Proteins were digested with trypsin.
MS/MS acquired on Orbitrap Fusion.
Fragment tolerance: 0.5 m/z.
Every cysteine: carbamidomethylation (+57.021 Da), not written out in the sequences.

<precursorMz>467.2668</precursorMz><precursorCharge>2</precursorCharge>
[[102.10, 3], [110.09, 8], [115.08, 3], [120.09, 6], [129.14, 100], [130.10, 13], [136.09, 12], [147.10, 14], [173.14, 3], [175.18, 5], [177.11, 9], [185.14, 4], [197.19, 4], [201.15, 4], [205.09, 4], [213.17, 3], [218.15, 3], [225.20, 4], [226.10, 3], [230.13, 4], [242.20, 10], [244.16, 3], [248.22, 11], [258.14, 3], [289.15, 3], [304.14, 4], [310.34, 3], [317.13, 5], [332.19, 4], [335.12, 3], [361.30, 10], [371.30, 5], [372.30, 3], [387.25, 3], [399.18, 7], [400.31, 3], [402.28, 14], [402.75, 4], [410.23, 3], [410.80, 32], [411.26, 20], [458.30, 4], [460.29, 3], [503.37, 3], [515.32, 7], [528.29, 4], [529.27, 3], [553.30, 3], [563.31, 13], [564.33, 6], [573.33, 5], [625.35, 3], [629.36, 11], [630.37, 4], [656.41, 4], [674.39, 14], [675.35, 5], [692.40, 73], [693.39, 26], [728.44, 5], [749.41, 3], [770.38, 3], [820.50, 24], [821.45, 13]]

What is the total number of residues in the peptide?
The peptide is 8 residues long.

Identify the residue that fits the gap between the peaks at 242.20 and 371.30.
Subtraction gives 129.10, which matches the residue mass of glutamate (E) (129.04).

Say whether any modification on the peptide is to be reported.
Negative.

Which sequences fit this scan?
IKESDLTK (0.99)

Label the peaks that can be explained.
y1-H2O (129.14); y1 (147.10); b2-NH3 (225.20); b2 (242.20); y2 (248.22); y3 (361.30); b3 (371.30); y7++ (410.80); y5 (563.31); y5 isotope (564.33); b5 (573.33); y6-H2O (674.39); y6 (692.40); y6 isotope (693.39); b7-NH3 (770.38); y7 (820.50); y7 isotope (821.45)

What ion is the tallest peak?
The m/z 129.14 peak is y1-H2O, meaning the last residue (K), charge 1+ after loss of water.

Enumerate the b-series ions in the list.
b2, b3 and b5.

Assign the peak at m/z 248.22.
m/z 248.22 is assigned as y2, that is, the last 2 residues (TK), charge 1+.

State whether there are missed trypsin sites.
1 skipped, after K2.